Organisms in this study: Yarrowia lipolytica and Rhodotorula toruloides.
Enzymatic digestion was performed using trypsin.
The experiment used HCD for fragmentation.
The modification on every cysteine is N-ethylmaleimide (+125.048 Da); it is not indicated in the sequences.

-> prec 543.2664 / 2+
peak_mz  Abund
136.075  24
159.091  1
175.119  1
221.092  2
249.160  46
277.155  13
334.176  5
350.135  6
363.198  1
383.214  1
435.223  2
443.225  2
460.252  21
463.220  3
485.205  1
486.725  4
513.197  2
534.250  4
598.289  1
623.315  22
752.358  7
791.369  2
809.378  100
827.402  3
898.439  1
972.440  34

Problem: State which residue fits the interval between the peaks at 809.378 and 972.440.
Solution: The separation is 163.062, consistent with tyrosine (Y) at residue mass 163.063.

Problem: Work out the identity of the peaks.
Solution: 136.075 is imm Y; 175.119 is y1; 221.092 is YG internal; 249.160 is a2; 277.155 is b2; 334.176 is b3; 350.135 is YGE internal; 363.198 is y3; 435.223 is a4; 443.225 is y4-NH3; 460.252 is y4; 463.220 is b4; 486.725 is y8(2+); 513.197 is YGEY internal; 623.315 is y5; 752.358 is y6; 791.369 is y7-H2O; 809.378 is y7; 972.440 is y8

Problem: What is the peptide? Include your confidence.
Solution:
#1 IYGEYPSTR [secure]

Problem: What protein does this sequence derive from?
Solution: Proteasome subunit alpha type (Rt10032_c05g2280, A0A511KD17, Rhodotorula toruloides), residues 104 to 112; it is shared, with other genes numbering 2.

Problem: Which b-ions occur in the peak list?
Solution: b2, b3 and b4.

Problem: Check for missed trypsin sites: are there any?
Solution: None were missed.

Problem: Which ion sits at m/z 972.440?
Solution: The signal at m/z 972.440 is annotated y8: the last 8 residues (YGEYPSTR), charge 1+.